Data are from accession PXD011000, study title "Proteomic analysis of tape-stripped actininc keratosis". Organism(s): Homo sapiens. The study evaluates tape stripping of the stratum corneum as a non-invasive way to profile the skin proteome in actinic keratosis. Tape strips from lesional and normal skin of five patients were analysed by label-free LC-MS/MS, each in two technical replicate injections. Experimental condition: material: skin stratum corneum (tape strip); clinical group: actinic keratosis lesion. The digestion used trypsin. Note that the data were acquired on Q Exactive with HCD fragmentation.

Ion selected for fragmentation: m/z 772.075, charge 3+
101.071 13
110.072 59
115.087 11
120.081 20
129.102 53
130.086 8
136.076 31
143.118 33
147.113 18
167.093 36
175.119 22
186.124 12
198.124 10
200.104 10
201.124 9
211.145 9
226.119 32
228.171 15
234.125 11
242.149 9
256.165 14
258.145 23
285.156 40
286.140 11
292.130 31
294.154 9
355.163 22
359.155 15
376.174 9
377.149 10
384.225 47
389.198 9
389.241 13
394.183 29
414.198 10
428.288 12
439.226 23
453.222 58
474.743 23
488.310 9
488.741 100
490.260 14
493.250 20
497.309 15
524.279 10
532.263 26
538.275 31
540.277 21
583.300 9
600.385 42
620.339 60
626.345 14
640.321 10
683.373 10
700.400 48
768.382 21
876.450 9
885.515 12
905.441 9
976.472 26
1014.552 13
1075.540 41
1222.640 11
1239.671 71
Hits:
1) AQH[+57.0215]VFQHAVPQEGKPITNQK [likely]
2) [+57.0215]-AQHVFQHAVPQEGKPITNQK [long shot]
Same sequence; the site is what is uncertain.
Protein: Bleomycin hydrolase (BLMH, Q13867)
Observed mass: 2313.203 Da
Assigned peaks under the best match: y1 (147.113); y4 (490.260); y6 (700.400); y8 (885.515); y9 (1014.552); y11 (1239.671); y11(2+) (620.339); b2 (200.104); b3 (394.183); b4 (493.250); b5 (640.321); b6 (768.382); b7 (905.441); b7(2+) (453.222); b8 (976.472); b8(2+) (488.741); b9 (1075.540); b9(2+) (538.275); y1-18 (129.102); y1-17 (130.086); y2-17 (258.145); y6-17 (683.373); y11-17 (1222.640); b3-18 (376.174); internal GK (186.124); internal PQ-28 (198.124); internal PI (211.145); internal PQ (226.119); internal H[+57.0215]V (294.154); internal PQE (355.163); internal PQEGK (540.277); immonium Q (101.071); immonium H (110.072); immonium F (120.081)